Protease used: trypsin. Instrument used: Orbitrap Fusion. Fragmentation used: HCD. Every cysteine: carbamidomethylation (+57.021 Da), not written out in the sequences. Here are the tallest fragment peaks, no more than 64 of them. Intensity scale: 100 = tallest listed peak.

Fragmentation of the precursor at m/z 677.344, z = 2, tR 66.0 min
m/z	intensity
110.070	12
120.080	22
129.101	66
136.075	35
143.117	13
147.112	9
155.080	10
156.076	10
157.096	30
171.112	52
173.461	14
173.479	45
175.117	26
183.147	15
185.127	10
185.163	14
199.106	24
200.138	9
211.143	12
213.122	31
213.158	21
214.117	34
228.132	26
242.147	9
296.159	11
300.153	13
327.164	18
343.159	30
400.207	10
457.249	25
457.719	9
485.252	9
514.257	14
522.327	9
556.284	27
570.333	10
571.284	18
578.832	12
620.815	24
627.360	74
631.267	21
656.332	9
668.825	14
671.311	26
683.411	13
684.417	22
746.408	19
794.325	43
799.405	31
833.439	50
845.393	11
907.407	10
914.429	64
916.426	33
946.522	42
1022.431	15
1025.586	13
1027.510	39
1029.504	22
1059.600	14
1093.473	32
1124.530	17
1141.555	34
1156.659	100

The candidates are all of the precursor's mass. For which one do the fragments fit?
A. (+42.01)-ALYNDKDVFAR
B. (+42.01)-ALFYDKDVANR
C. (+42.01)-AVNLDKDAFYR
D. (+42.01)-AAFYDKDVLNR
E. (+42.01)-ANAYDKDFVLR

Candidate C. How many b and y ions match? 2 for A, 2 for B, 15 for C, 2 for D and 2 for E.

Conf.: 99%
Labelled peaks:
120.080	F immonium
136.075	Y immonium
175.117	y1
185.127	a2
213.122	b2
327.164	b3
343.159	int(NLD)
400.207	y6^2+
457.719	y7^2+
485.252	y3
514.257	y8^2+
556.284	y4
571.284	y9^2+
620.815	y10^2+
668.825	precursor-NH3^2+
671.311	y5
799.405	y6
914.429	y7
1027.510	y8
1124.530	y9-NH3
1141.555	y9